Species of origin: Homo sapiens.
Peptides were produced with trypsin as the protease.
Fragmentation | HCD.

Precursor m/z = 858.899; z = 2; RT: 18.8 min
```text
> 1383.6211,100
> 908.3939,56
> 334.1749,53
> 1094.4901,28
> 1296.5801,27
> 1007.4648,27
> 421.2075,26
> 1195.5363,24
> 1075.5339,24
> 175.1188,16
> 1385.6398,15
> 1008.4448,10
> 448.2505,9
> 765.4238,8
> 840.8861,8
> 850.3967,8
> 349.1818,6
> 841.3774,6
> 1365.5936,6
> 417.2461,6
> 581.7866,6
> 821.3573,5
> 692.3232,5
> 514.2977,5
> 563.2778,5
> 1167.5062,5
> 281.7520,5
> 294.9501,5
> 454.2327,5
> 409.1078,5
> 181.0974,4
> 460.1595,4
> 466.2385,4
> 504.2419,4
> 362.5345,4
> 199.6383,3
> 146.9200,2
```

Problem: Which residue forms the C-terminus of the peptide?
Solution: R = arginine.

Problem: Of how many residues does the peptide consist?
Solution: Length: 15 residues.

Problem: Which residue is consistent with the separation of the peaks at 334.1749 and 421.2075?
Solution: Subtraction gives 87.0326, which matches the residue mass of serine (S) (87.0320).

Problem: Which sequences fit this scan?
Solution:
- (+42.01)-YKSTTSVSEEDVSSR (0.99)

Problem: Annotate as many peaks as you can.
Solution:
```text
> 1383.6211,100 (y13)
> 908.3939,56 (y8)
> 334.1749,53 (b2)
> 1094.4901,28 (y10)
> 1296.5801,27 (y12)
> 1007.4648,27 (y9)
> 421.2075,26 (b3)
> 1195.5363,24 (y11)
> 1075.5339,24 (n/a)
> 175.1188,16 (y1)
> 1385.6398,15 (n/a)
> 1008.4448,10 (b9-NH3)
> 448.2505,9 (y4)
> 765.4238,8 (n/a)
> 840.8861,8 (n/a)
> 850.3967,8 (n/a)
> 349.1818,6 (y3)
> 841.3774,6 (n/a)
> 1365.5936,6 (n/a)
> 417.2461,6 (n/a)
> 581.7866,6 (n/a)
> 821.3573,5 (y7)
> 692.3232,5 (y6)
> 514.2977,5 (n/a)
> 563.2778,5 (y5)
> 1167.5062,5 (n/a)
> 281.7520,5 (n/a)
> 294.9501,5 (n/a)
> 454.2327,5 (n/a)
> 409.1078,5 (n/a)
> 181.0974,4 (n/a)
> 460.1595,4 (n/a)
> 466.2385,4 (n/a)
> 504.2419,4 (n/a)
> 362.5345,4 (n/a)
> 199.6383,3 (n/a)
> 146.9200,2 (n/a)
```